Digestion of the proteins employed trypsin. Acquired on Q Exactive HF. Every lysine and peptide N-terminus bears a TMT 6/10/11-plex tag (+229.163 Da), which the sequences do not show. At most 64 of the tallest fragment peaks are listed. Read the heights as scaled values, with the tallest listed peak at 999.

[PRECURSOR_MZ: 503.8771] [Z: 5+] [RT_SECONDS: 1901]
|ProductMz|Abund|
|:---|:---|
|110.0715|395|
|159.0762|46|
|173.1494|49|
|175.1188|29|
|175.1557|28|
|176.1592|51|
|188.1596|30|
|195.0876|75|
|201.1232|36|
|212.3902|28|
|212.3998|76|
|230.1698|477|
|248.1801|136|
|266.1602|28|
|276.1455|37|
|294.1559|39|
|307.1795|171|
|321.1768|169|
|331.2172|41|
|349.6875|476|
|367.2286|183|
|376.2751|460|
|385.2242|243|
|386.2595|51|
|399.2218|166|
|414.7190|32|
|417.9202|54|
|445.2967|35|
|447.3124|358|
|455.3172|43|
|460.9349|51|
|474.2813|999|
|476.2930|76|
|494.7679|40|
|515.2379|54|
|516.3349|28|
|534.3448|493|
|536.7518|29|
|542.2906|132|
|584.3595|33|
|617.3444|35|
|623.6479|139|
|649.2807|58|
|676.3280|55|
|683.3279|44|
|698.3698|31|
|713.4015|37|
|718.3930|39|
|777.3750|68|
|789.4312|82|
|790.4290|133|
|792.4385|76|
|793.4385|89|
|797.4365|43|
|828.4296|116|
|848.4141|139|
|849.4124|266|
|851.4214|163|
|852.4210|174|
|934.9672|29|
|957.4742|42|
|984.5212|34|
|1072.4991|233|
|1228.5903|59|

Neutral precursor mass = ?
The expression (m/z − 1.00728) × 5 evaluates to 2514.349 Da.

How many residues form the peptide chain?
It contains 16 residues.

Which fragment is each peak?
110.0715 → H immonium
159.0762 → internal SA
195.0876 → internal HG
201.1232 → internal IS
230.1698 → cleaved tag
294.1559 → internal HGV
321.1768 → b3^2
349.6875 → b4^2
367.2286 → b1
376.2751 → y1
399.2218 → b5^2
417.9202 → b7^3
447.3124 → y2
455.3172 → internal PK
460.9349 → b8^3
476.2930 → a2
516.3349 → y3-H2O
534.3448 → y3
542.2906 → b10^3
584.3595 → internal PKE
623.6479 → b12^3
698.3698 → b4
713.4015 → internal PKEE
797.4365 → b5
828.4296 → internal PKEED
934.9672 → b12^2
957.4742 → internal PKEEDE

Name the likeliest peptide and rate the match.
HHHGVPKEEDEDISAK (prob. 0.90)

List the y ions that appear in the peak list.
y1, y2 and y3.

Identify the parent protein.
Histidine rich calcium binding protein (HRC, A0A9L0SB29), residues 412 to 427.